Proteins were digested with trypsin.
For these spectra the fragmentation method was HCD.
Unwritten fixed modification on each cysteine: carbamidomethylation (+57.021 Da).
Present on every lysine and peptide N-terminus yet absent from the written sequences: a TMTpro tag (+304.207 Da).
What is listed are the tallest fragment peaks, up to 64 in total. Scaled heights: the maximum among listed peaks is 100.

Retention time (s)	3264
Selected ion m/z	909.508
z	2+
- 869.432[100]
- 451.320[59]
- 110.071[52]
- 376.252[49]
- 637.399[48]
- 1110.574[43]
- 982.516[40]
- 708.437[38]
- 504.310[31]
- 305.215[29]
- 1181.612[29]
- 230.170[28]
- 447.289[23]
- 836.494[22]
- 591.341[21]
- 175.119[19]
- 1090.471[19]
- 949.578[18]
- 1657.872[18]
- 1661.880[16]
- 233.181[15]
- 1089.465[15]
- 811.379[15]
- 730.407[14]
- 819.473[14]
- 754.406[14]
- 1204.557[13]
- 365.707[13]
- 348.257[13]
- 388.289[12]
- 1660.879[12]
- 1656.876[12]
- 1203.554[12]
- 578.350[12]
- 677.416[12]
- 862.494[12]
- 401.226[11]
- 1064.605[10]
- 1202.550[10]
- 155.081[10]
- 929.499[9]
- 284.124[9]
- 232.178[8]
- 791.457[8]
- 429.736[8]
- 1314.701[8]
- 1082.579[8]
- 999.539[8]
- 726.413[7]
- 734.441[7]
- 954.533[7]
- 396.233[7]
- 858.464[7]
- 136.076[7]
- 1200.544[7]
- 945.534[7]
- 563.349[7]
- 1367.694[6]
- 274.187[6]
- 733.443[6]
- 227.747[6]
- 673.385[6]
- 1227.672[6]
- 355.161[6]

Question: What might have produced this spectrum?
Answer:
* AQSYDIQAWK - secure, 99%

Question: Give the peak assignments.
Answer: 451.320 -> y1, 637.399 -> y2, 708.437 -> y3, 836.494 -> y4, 949.578 -> y5, 1064.605 -> y6, 1227.672 -> y7, 1314.701 -> y8, 376.252 -> b1, 504.310 -> b2, 591.341 -> b3, 754.406 -> b4, 869.432 -> b5, 982.516 -> b6, 1110.574 -> b7, 1181.612 -> b8, 1367.694 -> b9, 819.473 -> y4-NH3, 348.257 -> a1, 563.349 -> a3, 726.413 -> a4, 1082.579 -> a7, 136.076 -> immonium Y, 305.215 -> intact tag

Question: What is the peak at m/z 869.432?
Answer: The ion observed at m/z 869.432 is b5. It represents the first 5 residues (AQSYD), charge 1+.

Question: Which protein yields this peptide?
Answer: PH-interacting protein (PHIP, Q8WWQ0), residues 1313 to 1322.